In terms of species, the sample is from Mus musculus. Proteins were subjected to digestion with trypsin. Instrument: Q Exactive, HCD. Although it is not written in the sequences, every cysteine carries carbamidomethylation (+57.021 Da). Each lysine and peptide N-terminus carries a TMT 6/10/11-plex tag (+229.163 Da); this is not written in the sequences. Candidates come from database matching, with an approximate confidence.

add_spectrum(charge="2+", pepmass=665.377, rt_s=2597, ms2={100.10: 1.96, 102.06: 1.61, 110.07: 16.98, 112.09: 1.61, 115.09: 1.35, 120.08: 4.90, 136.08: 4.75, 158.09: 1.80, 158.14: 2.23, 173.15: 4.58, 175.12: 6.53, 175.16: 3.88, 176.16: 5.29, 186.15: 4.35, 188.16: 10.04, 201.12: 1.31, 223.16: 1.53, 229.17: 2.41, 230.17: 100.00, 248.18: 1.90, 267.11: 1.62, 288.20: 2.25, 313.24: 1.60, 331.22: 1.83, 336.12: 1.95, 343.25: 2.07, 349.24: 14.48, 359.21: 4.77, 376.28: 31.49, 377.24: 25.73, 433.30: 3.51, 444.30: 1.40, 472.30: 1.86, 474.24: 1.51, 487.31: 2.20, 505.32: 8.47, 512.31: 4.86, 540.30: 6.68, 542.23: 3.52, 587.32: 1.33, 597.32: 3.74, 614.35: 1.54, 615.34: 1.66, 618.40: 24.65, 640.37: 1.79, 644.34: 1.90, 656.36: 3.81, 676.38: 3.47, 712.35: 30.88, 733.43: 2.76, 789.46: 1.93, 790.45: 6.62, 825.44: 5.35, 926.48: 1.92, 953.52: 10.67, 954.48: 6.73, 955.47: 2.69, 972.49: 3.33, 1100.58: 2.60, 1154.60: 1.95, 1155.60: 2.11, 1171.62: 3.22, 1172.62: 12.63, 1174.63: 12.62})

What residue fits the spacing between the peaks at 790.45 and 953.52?
Between the peaks lies a gap of 163.07, matching tyrosine (Y), for which the residue mass is 163.06.

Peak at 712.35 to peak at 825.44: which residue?
The gap amounts to 113.09; the matching residue is leucine or isoleucine (L/I) at residue mass 113.08.

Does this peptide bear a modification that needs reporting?
Negative.

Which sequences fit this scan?
FYGDLEK
Confidence in the match: very high, 99%
Close rivals: n/a

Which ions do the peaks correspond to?
| m/z | ion |
|---|---|
| 230.17 | cleaved tag |
| 376.28 | y1 |
| 712.35 | b4 |
| 377.24 | b1 |
| 618.40 | y3 |
| 349.24 | a1 |
| 953.52 | y6 |
| 505.32 | y2 |
| 954.48 | b6 |
| 540.30 | b2 |
| 790.45 | y5 |
| 825.44 | b5 |
| 120.08 | imm F |
| 512.31 | a2 |
| 136.08 | imm Y |
| 597.32 | b3 |
| 733.43 | y4 |
| 487.31 | y2-H2O |
| 336.12 | int(YGD) |
| 926.48 | a6 |
| 102.06 | imm E |